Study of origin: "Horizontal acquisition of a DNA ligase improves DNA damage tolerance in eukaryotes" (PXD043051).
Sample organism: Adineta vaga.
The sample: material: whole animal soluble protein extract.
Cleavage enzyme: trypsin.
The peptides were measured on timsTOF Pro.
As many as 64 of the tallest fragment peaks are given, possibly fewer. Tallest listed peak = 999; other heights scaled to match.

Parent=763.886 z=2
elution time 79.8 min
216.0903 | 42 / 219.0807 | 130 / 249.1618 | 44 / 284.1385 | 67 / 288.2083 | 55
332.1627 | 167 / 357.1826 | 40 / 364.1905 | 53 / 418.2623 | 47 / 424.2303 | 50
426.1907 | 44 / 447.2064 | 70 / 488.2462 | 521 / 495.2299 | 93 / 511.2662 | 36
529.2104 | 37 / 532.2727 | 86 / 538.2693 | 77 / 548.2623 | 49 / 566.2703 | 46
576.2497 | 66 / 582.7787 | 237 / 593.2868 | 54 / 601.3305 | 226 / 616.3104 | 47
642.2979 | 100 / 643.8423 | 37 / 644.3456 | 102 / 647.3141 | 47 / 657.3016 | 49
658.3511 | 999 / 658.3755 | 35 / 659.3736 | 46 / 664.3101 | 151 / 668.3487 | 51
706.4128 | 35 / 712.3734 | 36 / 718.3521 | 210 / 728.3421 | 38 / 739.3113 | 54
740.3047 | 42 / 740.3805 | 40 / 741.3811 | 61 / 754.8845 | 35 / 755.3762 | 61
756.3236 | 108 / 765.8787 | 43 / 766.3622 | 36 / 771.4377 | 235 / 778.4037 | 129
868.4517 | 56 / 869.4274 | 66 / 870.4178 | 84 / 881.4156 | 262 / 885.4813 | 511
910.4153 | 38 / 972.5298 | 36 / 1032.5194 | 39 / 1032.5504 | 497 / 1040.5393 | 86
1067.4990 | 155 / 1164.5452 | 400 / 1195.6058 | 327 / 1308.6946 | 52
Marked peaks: {"219.0807": "b(2)", "332.1627": "b(3)", "488.2462": "y(4)", "495.2299": "b(4)", "538.2693": "int IYFN", "601.3305": "y(5)", "642.2979": "b(5)", "658.3511": "y(6)", "739.3113": "b(6)-NH3", "754.8845": "p-H2O++", "755.3762": "p-NH3++", "771.4377": "y(7)", "868.4517": "y(8)-NH3", "869.4274": "b(7)", "885.4813": "y(8)", "1032.5504": "y(9)", "1195.6058": "y(10)", "1308.6946": "y(11)"}
Putative peptide: SMIYFNIGLPTDR (65%); else SMIYFNIGIPTDR (35%)
I/L variants: identical fragment masses.